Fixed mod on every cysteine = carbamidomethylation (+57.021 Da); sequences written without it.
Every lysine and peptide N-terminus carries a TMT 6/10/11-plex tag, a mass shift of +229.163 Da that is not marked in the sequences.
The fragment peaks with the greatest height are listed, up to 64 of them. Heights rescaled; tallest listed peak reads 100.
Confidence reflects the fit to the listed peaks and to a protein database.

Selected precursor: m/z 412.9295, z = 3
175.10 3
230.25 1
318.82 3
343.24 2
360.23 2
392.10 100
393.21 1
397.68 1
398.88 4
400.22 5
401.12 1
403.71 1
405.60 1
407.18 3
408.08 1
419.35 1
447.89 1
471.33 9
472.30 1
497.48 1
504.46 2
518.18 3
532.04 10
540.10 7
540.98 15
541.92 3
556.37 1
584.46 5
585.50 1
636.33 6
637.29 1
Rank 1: IQLPRPQR
Confidence in the match: secure, 99%
Next best: none
Modifications: only the fixed ones; Molecular formula: C52[13C]4H98N17[15N]O13; Calculated monoisotopic mass: 1235.7665 Da; Mass error: +0.1 ppm; Explained intensity: 23%; Cleavages seen: 4 of 7; Protein's organism: Homo sapiens; Neutral mass: 1235.767 Da; Stretches of unproven order: I1-Q2, P4-R5, P6-Q7
Identified fragments:
| m/z | ion |
|---|---|
| 175.10 | y1 |
| 400.22 | y3 |
| 401.12 | y3 iso1 |
| 407.18 | precursor-H2O³⁺ |
| 471.33 | b2 |
| 472.30 | b2 iso1 |
| 532.04 | b7²⁺ |
| 584.46 | b3 |
| 585.50 | b3 iso1 |
| 636.33 | y5-NH3 |
| 637.29 | y5-NH3 iso1 |

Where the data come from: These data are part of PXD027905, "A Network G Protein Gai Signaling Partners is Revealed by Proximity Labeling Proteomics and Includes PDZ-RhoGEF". Sampled organism(s): Homo sapiens. Enzyme: trypsin. Peptides were fragmented with CID and the spectra were recorded on Orbitrap Fusion. Fragment tolerance: 0.5 m/z.